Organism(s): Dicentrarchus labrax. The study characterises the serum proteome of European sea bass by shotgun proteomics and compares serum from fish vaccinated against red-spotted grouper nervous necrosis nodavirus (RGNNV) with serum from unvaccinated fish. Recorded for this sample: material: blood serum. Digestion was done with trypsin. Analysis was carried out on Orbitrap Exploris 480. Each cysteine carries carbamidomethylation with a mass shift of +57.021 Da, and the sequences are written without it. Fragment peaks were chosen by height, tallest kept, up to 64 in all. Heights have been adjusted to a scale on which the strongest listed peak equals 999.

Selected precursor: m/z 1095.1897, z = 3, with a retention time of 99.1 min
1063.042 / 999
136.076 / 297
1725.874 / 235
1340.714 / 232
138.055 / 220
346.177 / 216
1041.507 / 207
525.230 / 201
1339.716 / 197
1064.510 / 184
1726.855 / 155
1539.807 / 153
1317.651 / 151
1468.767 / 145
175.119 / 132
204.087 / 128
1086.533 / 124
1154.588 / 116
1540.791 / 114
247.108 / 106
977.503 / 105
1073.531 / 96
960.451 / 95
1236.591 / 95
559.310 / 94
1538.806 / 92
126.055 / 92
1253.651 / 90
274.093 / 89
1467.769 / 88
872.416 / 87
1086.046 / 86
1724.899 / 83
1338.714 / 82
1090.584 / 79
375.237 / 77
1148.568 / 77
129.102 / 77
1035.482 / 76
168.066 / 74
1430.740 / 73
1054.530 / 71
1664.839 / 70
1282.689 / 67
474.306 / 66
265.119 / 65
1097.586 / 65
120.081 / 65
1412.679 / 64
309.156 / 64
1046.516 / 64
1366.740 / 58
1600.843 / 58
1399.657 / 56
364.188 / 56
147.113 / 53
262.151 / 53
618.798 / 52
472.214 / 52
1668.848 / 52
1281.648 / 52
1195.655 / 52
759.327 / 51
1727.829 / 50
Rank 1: RAEDYPIDLYYLMDLSFSMKDDLENVK
Probability correct: 0.90
PTMs: none; Chemical formula: C147H223N33O48S2; Theoretical neutral mass: 3282.5465 Da; Matched intensity: 13%; Source protein: Integrin beta (LOC127368572, A0A8P4KS23); Protein's organism: Dicentrarchus labrax; Observed mass: 3282.547 Da; Stretches of unproven order: R1-D4, Y5-D8, L12-L15, S16-V26
Assigned peaks: [(120.081, "immonium F"), (129.102, "y1-H2O"), (136.076, "immonium Y"), (147.113, "y1"), (472.214, "b4"), (618.798, "b10++"), (960.451, "b8"), (1073.531, "b9"), (1236.591, "b10"), (1399.657, "b11"), (1412.679, "y12")]